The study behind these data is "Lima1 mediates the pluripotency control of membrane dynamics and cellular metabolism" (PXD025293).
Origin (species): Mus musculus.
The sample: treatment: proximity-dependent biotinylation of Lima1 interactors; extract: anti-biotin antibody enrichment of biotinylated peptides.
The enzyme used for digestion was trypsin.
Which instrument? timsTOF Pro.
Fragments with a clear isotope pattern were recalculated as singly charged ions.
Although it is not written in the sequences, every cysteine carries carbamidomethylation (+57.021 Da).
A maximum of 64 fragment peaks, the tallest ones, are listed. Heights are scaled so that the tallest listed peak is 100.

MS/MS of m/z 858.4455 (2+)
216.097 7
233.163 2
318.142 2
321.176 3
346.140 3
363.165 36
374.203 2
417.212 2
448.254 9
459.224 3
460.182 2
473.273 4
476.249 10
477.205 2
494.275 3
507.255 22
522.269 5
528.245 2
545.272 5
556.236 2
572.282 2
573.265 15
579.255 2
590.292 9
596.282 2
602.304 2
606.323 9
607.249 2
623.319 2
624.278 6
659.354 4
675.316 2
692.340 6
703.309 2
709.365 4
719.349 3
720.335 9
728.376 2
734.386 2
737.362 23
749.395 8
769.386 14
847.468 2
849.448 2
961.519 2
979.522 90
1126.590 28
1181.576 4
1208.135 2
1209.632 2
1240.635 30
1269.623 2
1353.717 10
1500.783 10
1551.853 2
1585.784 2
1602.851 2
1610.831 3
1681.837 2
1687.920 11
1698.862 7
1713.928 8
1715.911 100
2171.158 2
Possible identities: {"SQFINFPIYVWSSK": "99%"}
Formula: C84H118N18O21; Mass error: +2.7 ppm; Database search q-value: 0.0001; Source protein: Endoplasmin (Hsp90b1, P08113); Organism: Mus musculus
Annotated peaks: y3 at 321.176, y4 at 507.255, y5 at 606.323, y6 at 769.386, y8 at 979.522, y9 at 1126.590, y10 at 1240.635, y11 at 1353.717, y12 at 1500.783, b2 at 216.097, b3 at 363.165, b4 at 476.249, b5 at 590.292, b6 at 737.362, b10 at 1209.632, y8-H2O at 961.519, y13-H2O at 1610.831, b3-NH3 at 346.140, b4-NH3 at 459.224, b5-H2O at 572.282, b5-NH3 at 573.265, b6-H2O at 719.349, b6-NH3 at 720.335, a4 at 448.254, a6 at 709.365, int PIY at 374.203, int PIYV at 473.273, int FINF at 522.269, int PIYVW at 659.354